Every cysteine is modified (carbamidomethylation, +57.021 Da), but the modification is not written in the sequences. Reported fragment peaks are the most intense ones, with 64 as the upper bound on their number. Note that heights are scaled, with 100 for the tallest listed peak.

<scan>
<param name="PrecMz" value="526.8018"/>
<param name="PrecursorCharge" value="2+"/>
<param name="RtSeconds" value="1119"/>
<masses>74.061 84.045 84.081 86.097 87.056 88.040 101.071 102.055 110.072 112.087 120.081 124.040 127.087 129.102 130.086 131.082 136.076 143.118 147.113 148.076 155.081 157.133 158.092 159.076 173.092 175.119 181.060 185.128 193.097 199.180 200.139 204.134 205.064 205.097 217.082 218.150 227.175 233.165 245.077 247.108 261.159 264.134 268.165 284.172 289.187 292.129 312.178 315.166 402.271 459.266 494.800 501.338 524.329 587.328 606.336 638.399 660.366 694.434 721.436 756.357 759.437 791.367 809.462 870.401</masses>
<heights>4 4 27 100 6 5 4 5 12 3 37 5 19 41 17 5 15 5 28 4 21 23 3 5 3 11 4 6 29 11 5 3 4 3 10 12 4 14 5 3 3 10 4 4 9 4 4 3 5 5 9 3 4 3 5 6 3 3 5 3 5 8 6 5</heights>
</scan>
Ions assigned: y1+ +K = 147.113; y2+ +A = 218.150; y3+ +A = 289.187; y4+ +I = 402.271; y5+ +V = 501.338; y6+ +H = 638.399; b2+ +GP = 155.081; b3+ +L = 268.165; y1-H2O+ = 129.102; y1-NH3+ = 130.086; y2-H2O+ = 200.139; y7-CH4SO+ = 721.436; b6-CH4SO+ = 587.328; a2+ = 127.087; precursor-CH4SO++ = 494.800; imm. K-NH3 = 84.081; imm. L/I = 86.097; imm. H = 110.072
Call: GPLM[Oxidation]HVIAAK (prob. 0.99)
Chemical formula: C47H81N13O12S
Theoretical neutral mass: 1051.5848 Da
Precursor mass error: +4.0 ppm
Bonds covered: 8 of 9
Measured neutral mass: 1051.589 Da
Peptide ends: one end was not made by the enzyme

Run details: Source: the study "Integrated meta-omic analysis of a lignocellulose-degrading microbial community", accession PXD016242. The sample: organism: SEM1b microbial consortium (Ruminiclostridium thermocellum, Coprothermobacter proteolyticus, Methanothermobacter thermautotrophicus and others); material: cells from culture; medium: spruce cellulose medium; time: 23 h. Digested with trypsin. Mass spectrometer Q Exactive, fragmentation HCD.